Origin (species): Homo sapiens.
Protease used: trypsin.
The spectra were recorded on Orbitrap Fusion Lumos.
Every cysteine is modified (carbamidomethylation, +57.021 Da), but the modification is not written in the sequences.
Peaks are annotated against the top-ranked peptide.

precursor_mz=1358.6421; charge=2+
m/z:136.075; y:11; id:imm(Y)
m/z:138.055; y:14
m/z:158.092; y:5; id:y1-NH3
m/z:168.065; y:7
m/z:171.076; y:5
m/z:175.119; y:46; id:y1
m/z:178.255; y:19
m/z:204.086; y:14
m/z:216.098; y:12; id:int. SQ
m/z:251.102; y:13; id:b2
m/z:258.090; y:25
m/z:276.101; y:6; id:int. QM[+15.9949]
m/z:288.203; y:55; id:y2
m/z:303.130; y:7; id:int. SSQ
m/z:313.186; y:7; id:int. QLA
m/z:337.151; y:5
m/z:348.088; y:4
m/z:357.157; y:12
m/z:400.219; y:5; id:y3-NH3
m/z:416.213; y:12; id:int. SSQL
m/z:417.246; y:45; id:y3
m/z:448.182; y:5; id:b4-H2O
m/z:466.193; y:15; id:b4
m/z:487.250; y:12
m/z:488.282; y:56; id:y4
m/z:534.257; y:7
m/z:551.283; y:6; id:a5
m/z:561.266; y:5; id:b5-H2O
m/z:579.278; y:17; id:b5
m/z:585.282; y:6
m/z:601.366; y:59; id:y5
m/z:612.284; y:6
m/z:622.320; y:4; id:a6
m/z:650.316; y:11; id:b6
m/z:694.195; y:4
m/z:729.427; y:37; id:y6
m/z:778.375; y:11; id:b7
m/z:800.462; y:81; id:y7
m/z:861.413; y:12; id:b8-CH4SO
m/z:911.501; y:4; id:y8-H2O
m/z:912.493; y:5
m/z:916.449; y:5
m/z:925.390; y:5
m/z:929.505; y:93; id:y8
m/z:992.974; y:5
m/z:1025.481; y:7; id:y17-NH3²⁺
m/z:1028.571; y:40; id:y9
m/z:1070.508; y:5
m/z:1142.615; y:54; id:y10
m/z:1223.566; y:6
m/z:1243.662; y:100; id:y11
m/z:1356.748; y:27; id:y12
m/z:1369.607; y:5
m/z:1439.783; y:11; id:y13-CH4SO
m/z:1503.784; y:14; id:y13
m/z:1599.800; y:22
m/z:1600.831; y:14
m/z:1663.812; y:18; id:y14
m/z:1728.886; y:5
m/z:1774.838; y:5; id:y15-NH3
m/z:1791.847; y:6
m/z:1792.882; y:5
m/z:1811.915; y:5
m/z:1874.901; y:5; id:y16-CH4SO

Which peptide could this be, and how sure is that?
{"YSSQLAQM[+15.9949]QCM[+15.9949]ITNVEAQLAEIR": 0.99}

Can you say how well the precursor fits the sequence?
The m/z should be 1358.6406 in theory, so the error is +1.1 ppm.

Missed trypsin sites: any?
No, none.

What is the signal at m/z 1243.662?
m/z 1243.662, ion y11, the last 11 residues (TNVEAQLAEIR), charge 1+.

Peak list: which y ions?
y1, y2, y3, y4, y5, y6, y7, y8, y9, y10, y11, y12, y13 and y14.